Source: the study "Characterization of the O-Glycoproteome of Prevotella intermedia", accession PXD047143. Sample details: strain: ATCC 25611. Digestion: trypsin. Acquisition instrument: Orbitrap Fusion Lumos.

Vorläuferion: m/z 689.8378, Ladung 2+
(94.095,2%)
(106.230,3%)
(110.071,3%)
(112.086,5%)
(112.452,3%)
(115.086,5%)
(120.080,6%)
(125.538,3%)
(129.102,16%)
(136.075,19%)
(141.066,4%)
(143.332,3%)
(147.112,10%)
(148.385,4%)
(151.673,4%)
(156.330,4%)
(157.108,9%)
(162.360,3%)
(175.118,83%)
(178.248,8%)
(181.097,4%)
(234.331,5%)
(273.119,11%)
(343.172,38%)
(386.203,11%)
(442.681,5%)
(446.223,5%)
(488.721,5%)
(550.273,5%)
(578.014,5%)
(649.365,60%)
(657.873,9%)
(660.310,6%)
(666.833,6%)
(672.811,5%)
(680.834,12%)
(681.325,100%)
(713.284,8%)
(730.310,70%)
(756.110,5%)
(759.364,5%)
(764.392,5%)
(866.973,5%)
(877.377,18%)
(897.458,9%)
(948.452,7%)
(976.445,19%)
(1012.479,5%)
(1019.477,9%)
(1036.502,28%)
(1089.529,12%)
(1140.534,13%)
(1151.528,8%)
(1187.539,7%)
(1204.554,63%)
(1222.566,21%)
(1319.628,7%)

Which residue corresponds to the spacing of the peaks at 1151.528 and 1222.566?
Observed difference: 71.038. Matching residue: alanine (A). Residue mass: 71.037.

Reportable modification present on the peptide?
The answer is no.

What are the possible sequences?
RADNSADFVIDR (99%)

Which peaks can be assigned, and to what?
R-NH3 immonium at 112.086 | F immonium at 120.080 | y1-H2O at 157.108 | y1 at 175.118 | y2-NH3 at 273.119 | b3 at 343.172 | y3-NH3 at 386.203 | b9(2+) at 488.721 | y5 at 649.365 | parent-H2O(2+) at 680.834 | parent-NH3(2+) at 681.325 | b7-NH3 at 713.284 | b7 at 730.310 | y6 at 764.392 | b8 at 877.377 | a9 at 948.452 | b9 at 976.445 | y9-NH3 at 1019.477 | y9 at 1036.502 | b10 at 1089.529 | y10 at 1151.528 | b11-NH3 at 1187.539 | b11 at 1204.554 | y11 at 1222.566

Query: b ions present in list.
b3, b7, b8, b9, b10 and b11.

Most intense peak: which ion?
m/z 681.325: parent-NH3(2+), the whole peptide after loss of ammonia.

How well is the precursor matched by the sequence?
Expected m/z 689.8391; deviation -1.9 ppm.